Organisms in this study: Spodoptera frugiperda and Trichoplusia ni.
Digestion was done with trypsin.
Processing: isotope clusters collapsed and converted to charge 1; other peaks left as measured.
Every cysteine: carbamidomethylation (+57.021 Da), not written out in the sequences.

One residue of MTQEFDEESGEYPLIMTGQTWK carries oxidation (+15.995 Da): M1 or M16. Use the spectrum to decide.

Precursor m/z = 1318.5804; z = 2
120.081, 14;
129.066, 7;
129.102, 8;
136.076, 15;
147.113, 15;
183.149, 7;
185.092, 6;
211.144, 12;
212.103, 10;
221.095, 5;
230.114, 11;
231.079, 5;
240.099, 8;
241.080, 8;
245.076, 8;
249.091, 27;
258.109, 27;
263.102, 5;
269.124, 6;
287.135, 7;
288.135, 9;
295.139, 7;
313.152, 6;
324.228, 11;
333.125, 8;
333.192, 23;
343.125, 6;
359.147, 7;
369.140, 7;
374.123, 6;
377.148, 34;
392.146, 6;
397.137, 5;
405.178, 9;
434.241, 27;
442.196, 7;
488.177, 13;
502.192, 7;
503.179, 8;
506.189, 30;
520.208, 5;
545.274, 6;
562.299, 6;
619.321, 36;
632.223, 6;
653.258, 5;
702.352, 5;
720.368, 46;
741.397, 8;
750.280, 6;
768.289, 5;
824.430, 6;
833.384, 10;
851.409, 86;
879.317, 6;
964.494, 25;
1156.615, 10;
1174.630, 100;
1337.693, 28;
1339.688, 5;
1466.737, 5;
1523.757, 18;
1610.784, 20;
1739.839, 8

The answer is M1, corresponding to M[Oxidation]TQEFDEESGEYPLIMTGQTWK. b3 at 377.148, y7 at 851.409 and y10 at 1174.630 will fit M1 but will not fit M16.

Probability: 0.99
Peak annotations:
- 147.113: y1
- 333.192: y2
- 434.241: y3
- 562.299: y4
- 619.321: y5
- 720.368: y6
- 851.409: y7
- 964.494: y8
- 1174.630: y10
- 1337.693: y11
- 1466.737: y12
- 1523.757: y13
- 1610.784: y14
- 1739.839: y15
- 249.091: b2
- 377.148: b3
- 506.189: b4
- 653.258: b5
- 768.289: b6
- 129.102: y1-H2O
- 545.274: y4-NH3
- 702.352: y6-H2O
- 1156.615: y10-H2O
- 185.092: b2-CH4SO
- 231.079: b2-H2O
- 313.152: b3-CH4SO
- 442.196: b4-CH4SO
- 488.177: b4-H2O
- 750.280: b6-H2O
- 879.317: b7-H2O
- 221.095: a2
- 183.149: int(PL-CO)
- 211.144: int(PL)
- 212.103: int(TQ-H2O)
- 230.114: int(TQ)
- 240.099: int(QE-H2O)
- 245.076: int(DE)
- 258.109: int(QE)
- 263.102: int(FD)
- 269.124: int(TGQ-H2O)
- 287.135: int(TGQ)
- 288.135: int(TW)
- 324.228: int(PLI)
- 392.146: int(EFD)
- 405.178: int(QEF)
- 520.208: int(QEFD)
- 120.081: immonium F
- 136.076: immonium Y